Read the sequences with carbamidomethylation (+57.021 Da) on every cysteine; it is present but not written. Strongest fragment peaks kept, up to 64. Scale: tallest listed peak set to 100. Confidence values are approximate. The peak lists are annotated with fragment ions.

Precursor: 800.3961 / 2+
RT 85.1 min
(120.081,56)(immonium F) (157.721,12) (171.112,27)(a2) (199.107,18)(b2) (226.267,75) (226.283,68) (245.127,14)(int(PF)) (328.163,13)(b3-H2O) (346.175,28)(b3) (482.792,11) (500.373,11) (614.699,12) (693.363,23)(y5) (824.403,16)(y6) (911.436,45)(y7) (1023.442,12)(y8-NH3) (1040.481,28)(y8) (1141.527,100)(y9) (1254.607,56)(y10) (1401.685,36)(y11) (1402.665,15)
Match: TPFLTESMYQNLR
Assignment confidence: confident
PTMs: none
Formula: C71H110N18O22S
Monoisotopic mass: 1598.7763 Da
Precursor mass error: +0.9 ppm
Explained intensity: 70%
Source protein: isoleucine--tRNA ligase (CHLRE_16g651750v5, A8J9F3)
Location: 797-809
Species: Chlamydomonas reinhardtii
Measured neutral mass: 1598.778 Da
Cleavage: one end was not made by the enzyme
Order taken from the database: T1-P2, Y9-R13

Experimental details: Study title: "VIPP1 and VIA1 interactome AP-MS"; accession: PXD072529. Species listed for the study: Synechocystis sp. PCC 6803 and Chlamydomonas reinhardtii. Recorded for this sample: extract: co-immunoprecipitation eluate, in-gel trypsin digest. The digesting enzyme was trypsin. MS/MS fragmentation: HCD.